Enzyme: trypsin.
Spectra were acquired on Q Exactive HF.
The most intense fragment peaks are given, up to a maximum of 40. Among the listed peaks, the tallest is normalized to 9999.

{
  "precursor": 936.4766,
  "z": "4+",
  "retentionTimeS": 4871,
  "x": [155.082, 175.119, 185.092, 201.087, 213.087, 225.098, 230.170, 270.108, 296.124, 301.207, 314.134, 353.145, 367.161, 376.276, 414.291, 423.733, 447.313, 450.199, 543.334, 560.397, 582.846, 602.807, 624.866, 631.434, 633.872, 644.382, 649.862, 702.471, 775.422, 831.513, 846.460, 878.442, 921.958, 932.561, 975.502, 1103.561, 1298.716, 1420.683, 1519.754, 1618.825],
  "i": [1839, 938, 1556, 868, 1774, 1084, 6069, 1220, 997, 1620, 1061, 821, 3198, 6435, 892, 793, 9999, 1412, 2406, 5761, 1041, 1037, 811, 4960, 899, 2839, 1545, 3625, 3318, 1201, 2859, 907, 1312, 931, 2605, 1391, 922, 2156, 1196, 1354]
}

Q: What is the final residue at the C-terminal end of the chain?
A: Lysine (K).

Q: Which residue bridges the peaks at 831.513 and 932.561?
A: Peak-to-peak difference 101.048; matches threonine (T), residue mass 101.048.

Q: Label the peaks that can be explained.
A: 376.276 y1 +K(+229.16); 447.313 y2 +A; 560.397 y3 +L; 631.434 y4 +A; 702.471 y5 +A; 831.513 y6 +E; 932.561 y7 +T; 1298.716 y11; 649.862 y11^2+; 301.207 b1 +(+229.16)-A; 414.291 b2 +L; 543.334 b3 +E; 644.382 b4 +T; 775.422 b5 +M; 846.460 b6 +A; 975.502 b7 +E; 1103.561 b8 +Q; 1420.683 b11 +TTD; 1519.754 b12 +V; 1618.825 b13 +V; 878.442 b14^2+ +H; 921.958 b15^2+ +S; 155.082 internal PG; 185.092 internal SP; 201.087 internal AE; 213.087 internal PD; 225.098 internal HS; 270.108 internal GPD; 296.124 internal PDT-H2O; 314.134 internal PDT; 367.161 internal PGPD; 230.170 cleaved tag

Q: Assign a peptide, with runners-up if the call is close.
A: (+229.16)-ALETMAEQTTDVVHSPSTDTTPGPDTEAALAK(+229.16)
Confidence in the match: firm, 99%